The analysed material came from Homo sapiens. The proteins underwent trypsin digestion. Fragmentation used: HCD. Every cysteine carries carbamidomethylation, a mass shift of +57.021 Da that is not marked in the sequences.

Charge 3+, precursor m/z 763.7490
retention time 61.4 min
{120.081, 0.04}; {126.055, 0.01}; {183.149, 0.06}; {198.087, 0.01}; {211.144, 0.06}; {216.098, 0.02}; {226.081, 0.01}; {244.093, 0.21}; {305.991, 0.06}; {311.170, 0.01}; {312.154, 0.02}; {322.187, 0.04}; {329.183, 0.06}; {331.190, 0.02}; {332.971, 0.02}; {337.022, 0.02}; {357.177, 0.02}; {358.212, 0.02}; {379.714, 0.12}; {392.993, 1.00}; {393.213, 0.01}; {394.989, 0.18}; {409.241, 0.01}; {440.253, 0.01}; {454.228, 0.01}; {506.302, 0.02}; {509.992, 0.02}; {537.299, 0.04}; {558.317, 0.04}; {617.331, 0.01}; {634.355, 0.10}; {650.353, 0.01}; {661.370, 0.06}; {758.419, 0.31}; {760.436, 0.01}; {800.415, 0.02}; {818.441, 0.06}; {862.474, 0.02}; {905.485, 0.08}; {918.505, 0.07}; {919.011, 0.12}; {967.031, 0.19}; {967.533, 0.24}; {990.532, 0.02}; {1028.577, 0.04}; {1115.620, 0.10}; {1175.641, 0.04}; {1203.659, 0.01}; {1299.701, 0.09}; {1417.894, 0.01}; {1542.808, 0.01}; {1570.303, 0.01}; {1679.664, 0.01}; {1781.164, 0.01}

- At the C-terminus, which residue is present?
  Arginine, i.e. R.

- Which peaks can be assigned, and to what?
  {"322.187": "y2 +FR", "661.370": "y5 +PLE", "331.190": "y5++", "758.419": "y6 +P", "379.714": "y6++", "905.485": "y7 +F", "1115.620": "y9 +PL", "558.317": "y9++", "1299.701": "y11 +PS", "650.353": "y11++", "918.505": "y16++", "967.031": "y17++ +P", "244.093": "b3 +GDA", "357.177": "b4 +L", "454.228": "b5 +P", "862.474": "b9", "990.532": "b10 +Q", "226.081": "b3-H2O", "216.098": "a3", "329.183": "a4", "358.212": "internal-PLF", "393.213": "internal-PPPT", "409.241": "internal-PPTL", "440.253": "internal-PTLQ", "537.299": "internal-PPTLQ", "634.355": "internal-PPPTLQ", "120.081": "imm F", "919.011": "y16++ isotope", "967.533": "y17++ isotope"}

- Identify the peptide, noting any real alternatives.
  GDALPPPTLQPSPLFPPLEFR
Match probability: 0.99

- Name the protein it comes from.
  DNA-directed RNA polymerase III subunit RPC7-like (POLR3GL, Q9BT43), residues 27 to 47.

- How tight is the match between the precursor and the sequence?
  The calculated m/z equals 763.7474; accordingly, the error equals +2.0 ppm.

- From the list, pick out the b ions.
  b3, b4, b5, b9 and b10.